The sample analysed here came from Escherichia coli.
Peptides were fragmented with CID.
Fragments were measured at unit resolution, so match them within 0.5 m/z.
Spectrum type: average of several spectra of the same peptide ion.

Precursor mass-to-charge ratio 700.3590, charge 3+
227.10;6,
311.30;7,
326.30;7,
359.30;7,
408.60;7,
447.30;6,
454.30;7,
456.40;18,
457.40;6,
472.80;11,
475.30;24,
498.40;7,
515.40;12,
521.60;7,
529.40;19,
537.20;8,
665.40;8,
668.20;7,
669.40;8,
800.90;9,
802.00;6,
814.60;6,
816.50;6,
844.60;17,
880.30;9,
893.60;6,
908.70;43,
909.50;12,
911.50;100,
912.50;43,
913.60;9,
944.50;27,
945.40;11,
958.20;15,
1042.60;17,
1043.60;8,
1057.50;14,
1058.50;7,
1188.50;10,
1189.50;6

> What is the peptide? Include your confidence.
#1 SPVGASGLM[Oxidation]QIMPGTATHTVK - almost certain

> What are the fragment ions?
814.60 y8; 911.50 y9; 456.40 y9(2+); 1042.60 y10; 515.40 y14(3+); 800.90 y15(2+); 844.60 y16(2+); 880.30 y17(2+); 908.70 y18(2+); 958.20 y19(2+); 669.40 b8; 816.50 b9; 944.50 b10; 472.80 b10(2+); 1057.50 b11; 529.40 b11(2+); 1188.50 b12; 893.60 y9-H2O; 912.50 y9 isotope; 945.40 b10 isotope; 1043.60 y10 isotope; 1058.50 b11 isotope; 1189.50 b12 isotope

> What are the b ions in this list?
b8, b9, b10, b11 and b12.